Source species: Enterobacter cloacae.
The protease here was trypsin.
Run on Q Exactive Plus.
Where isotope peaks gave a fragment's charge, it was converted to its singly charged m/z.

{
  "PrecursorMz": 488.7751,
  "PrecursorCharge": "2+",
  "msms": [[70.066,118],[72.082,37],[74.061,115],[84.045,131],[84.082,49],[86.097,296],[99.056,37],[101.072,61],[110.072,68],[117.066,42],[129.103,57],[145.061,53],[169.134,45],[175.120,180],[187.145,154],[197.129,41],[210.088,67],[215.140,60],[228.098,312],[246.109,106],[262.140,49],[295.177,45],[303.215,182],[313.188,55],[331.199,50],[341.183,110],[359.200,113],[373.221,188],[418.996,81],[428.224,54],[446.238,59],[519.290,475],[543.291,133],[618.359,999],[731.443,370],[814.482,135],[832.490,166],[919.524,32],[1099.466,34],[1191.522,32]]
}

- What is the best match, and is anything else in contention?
  GSTIVSEKR
Confidence in the match: 0.99
Other candidates: none in contention

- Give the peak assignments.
  immonium V 72.082; immonium T 74.061; immonium E-H2O 84.045; immonium K-NH3 84.082; immonium L/I 86.097; a2 117.066; b2 145.061; y1 175.120; int(TI-CO) 187.145; int(TI-H2O) 197.129; int(TI) 215.140; b3-H2O 228.098; b3 246.109; y2 303.215; b4-H2O 341.183; y4 519.290; y5 618.359; y6 731.443; y7-H2O 814.482; y7 832.490; y8 919.524

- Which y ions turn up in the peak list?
  y1, y2, y4, y5, y6, y7 and y8.

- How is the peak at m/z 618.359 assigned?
  m/z 618.359 = y5; the last 5 residues (VSEKR), charge 1+.